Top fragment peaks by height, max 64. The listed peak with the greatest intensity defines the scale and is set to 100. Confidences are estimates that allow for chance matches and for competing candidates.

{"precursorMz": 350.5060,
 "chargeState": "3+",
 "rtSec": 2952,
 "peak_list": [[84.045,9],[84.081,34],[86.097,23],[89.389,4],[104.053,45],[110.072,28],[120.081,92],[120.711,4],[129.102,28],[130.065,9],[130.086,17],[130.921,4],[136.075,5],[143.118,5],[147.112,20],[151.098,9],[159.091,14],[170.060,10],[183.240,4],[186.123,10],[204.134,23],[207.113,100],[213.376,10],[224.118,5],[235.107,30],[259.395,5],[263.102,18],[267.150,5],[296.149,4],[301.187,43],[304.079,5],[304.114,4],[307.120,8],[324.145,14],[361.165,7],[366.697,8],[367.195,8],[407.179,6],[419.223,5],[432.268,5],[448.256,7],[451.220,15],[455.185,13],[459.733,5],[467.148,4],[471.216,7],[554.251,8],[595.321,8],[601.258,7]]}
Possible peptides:
  MWHFFPGK | 99%
Modifications: none
Precursor mass error: +0.8 ppm
Explained peaks:
m/z 120.081: Imm-F
m/z 104.053: Imm-M
m/z 301.187: y(3)
m/z 84.081: Imm-K-NH3
m/z 110.072: Imm-H
m/z 129.102: y(1)-H2O
m/z 204.134: y(2)
m/z 147.112: y(1)
m/z 130.086: y(1)-NH3
m/z 451.220: y(7)-NH3 2+
m/z 159.091: Imm-W
m/z 324.145: int. WH
m/z 455.185: b(3)
m/z 186.123: y(2)-H2O
m/z 151.098: y(3) 2+
m/z 595.321: y(5)
m/z 366.697: y(6) 2+
m/z 448.256: y(4)
m/z 471.216: int. WHF
m/z 459.733: y(7) 2+
m/z 296.149: int. WH-CO

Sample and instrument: Organism(s): Maribacter sp. MAR_2009_72. Conditions of this sample: strain: MAR_2009_72 (DSM 29384); material: cells; medium: HaHa_100V with 0.3 g/L casamino acids; treatment: galactose; dose: 2 g/L; time: harvest at OD600 0.25. Protease used: trypsin. Instrument: Q Exactive HF, HCD.